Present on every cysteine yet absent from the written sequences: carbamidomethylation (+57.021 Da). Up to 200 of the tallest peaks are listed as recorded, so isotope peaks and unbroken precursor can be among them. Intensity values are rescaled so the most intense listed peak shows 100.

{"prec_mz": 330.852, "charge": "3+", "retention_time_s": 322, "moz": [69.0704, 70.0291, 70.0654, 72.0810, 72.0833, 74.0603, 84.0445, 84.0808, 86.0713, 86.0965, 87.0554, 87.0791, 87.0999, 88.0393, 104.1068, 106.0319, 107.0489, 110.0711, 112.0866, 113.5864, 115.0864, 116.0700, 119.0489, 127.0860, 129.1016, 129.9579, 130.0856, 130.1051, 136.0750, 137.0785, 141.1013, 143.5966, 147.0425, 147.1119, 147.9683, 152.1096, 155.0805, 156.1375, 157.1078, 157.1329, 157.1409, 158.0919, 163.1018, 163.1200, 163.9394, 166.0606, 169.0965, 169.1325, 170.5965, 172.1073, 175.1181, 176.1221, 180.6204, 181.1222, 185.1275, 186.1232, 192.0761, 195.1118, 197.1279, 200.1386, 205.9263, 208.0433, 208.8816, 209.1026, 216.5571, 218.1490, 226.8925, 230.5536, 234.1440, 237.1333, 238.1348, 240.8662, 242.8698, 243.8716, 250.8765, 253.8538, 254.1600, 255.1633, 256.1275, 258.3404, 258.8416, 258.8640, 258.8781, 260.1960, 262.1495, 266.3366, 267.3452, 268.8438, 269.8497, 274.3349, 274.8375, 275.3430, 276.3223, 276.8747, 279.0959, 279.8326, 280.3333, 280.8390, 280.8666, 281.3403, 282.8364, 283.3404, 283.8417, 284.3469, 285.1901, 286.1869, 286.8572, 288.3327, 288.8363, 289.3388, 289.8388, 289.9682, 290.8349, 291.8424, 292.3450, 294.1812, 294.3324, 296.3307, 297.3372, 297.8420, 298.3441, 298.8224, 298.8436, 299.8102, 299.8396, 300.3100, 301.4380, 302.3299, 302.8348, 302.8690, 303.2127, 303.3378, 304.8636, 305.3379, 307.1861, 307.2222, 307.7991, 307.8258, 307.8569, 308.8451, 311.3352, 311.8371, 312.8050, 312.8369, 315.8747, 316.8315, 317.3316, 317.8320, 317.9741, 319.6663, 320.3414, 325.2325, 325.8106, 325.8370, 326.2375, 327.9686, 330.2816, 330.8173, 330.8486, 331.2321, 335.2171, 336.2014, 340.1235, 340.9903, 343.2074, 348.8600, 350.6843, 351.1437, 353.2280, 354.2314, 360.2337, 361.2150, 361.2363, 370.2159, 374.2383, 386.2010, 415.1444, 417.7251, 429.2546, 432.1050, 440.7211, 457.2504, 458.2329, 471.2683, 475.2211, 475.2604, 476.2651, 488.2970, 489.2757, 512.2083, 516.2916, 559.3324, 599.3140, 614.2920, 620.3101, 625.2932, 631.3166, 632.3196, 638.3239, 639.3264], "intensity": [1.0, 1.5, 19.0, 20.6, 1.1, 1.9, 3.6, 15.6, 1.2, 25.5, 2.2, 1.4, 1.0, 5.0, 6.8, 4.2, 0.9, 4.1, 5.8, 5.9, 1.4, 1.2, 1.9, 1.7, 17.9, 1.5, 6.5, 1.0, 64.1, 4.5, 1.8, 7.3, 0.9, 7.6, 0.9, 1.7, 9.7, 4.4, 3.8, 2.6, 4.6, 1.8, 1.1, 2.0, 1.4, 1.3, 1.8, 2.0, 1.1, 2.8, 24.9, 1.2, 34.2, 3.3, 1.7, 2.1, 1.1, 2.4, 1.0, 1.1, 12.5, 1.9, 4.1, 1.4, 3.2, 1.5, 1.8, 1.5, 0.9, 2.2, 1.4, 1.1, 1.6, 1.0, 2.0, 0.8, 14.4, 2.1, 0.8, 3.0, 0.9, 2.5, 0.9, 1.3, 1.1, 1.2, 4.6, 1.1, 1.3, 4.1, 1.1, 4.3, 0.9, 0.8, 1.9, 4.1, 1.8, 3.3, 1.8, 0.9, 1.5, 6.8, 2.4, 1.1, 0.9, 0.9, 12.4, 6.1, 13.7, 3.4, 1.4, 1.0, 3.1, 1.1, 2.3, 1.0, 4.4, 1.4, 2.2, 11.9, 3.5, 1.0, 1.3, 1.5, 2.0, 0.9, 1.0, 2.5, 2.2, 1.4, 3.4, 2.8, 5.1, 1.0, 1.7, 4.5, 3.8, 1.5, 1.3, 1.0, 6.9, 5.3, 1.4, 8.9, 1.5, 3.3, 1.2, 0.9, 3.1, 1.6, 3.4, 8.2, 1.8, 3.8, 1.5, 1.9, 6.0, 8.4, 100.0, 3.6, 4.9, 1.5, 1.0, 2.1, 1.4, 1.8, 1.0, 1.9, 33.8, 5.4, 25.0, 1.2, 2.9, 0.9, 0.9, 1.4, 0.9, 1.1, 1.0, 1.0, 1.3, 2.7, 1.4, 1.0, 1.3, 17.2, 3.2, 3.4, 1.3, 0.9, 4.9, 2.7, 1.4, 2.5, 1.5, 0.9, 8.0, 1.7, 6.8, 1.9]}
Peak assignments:
m/z 175.1181: y_1
m/z 303.2127: y_2
m/z 152.1096: y_2²⁺
m/z 360.2337: y_3
m/z 180.6204: y_3²⁺
m/z 475.2604: y_4
m/z 638.3239: y_5
m/z 319.6663: y_5²⁺
m/z 417.7251: y_7²⁺
m/z 254.1600: b_2
m/z 353.2280: b_3
m/z 516.2916: b_4
m/z 631.3166: b_5
m/z 157.1078: y_1-H2O
m/z 158.0919: y_1-NH3
m/z 286.1869: y_2-NH3
m/z 143.5966: y_2-NH3²⁺
m/z 343.2074: y_3-NH3
m/z 172.1073: y_3-NH3²⁺
m/z 457.2504: y_4-H2O
m/z 458.2329: y_4-NH3
m/z 620.3101: y_5-H2O
m/z 237.1333: b_2-NH3
m/z 335.2171: b_3-H2O
m/z 336.2014: b_3-NH3
m/z 614.2920: b_5-NH3
m/z 325.2325: a_3
m/z 488.2970: a_4
m/z 169.1325: int. PV-CO
m/z 186.1232: int. GK
m/z 197.1279: int. PV
m/z 279.0959: int. YD
m/z 70.0654: imm. P
m/z 72.0810: imm. V
m/z 84.0808: imm. K-NH3
m/z 88.0393: imm. D
m/z 112.0866: imm. R-NH3
m/z 136.0750: imm. Y
m/z 137.0785: imm. Y isotope
m/z 176.1221: y_1 isotope
m/z 181.1222: y_3²⁺ isotope
m/z 255.1633: b_2 isotope
m/z 326.2375: a_3 isotope
m/z 354.2314: b_3 isotope
m/z 361.2363: y_3 isotope
m/z 476.2651: y_4 isotope
m/z 632.3196: b_5 isotope
m/z 639.3264: y_5 isotope
Sequence: RPVYDGKR
Confidence: 99%
PTMs: none
Intensity explained: 42%
Bonds covered: 7 of 7
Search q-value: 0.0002
From protein: Protein argonaute-3 (Ago3, Q8CJF9)
Protein positions: 83-90
Precursor neutral mass: 989.534 Da

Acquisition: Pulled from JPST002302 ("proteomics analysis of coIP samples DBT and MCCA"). The specimen is from Mus musculus. Heart lysates in RIPA buffer immunoprecipitated with anti-DBT, anti-MCCA or IgG on protein G beads; tryptic peptides analysed label-free by nanoLC C18 on Q Exactive HF, positive ESI, data-dependent acquisition. Experimental condition: genotype: wild type; treatment: anti-DBT antibody pull-down. The protease used was trypsin. MS2 fragmentation method: HCD.